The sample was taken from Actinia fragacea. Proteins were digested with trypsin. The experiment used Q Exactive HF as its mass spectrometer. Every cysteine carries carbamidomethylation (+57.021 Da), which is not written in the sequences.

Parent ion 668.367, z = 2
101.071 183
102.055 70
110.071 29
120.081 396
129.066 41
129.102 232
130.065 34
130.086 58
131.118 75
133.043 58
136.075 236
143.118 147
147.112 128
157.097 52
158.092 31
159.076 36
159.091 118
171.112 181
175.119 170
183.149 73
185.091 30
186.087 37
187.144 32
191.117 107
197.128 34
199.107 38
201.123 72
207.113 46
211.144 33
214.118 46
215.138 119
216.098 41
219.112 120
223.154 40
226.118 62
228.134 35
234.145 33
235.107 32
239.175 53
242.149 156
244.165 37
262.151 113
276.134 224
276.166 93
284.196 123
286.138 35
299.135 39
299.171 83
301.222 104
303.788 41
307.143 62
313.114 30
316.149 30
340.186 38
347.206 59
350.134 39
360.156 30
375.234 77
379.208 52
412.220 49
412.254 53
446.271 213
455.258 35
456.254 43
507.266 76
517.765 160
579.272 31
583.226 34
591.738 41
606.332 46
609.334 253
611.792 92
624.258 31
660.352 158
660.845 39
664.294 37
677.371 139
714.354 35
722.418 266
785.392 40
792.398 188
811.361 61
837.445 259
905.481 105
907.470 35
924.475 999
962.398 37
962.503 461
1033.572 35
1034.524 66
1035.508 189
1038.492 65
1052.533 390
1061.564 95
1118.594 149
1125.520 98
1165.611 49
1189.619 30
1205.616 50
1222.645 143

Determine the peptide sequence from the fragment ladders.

Charge 2+ and m/z 668.367 put the neutral mass of the precursor at 1334.719 Da.

y series | from C-terminus | start H2O + H+ (19.018):
y1 175.119: +156.101 = R
y2 262.151: +87.032 = S
y3 375.234: +113.083 = L/I
y4 446.271: +71.037 = A
y5 609.334: +163.063 = Y
y6 722.418: +113.084 = L/I
y7 837.445: +115.027 = D
y8 924.475: +87.030 = S
y9 1052.533: +128.058 = Q
y10 1165.611: +113.078 = L/I
y11 1222.645: +57.034 = G
Spacing between the final y ion and MH+: 113.08 = L/I

b series, read from the N-terminus, starting from a proton (1.007):
b2 171.112: +170.105 = possibly A + V, or G + L/I (order not shown)
b3 284.196: +113.084 = L/I
b4 412.254: +128.058 = Q

Match = LGLQSDLYALSR, mass (calc.) = 1334.719 Da. The ladders do not distinguish L from I.

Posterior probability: 99%
What each peak is:
101.071 → Imm-Q
136.075 → Imm-Y
143.118 → a2
158.092 → y1-NH3
171.112 → b2
175.119 → y1
201.123 → int. LS
207.113 → int. YA-CO
216.098 → int. QS
235.107 → int. YA
242.149 → int. LQ
262.151 → y2
284.196 → b3
299.171 → int. GLQ
316.149 → int. SDL
375.234 → y3
412.254 → b4
446.271 → y4
517.765 → y9-H2O 2+
609.334 → y5
722.418 → y6
837.445 → y7
924.475 → y8
1034.524 → y9-H2O
1035.508 → y9-NH3
1052.533 → y9
1165.611 → y10
1205.616 → y11-NH3
1222.645 → y11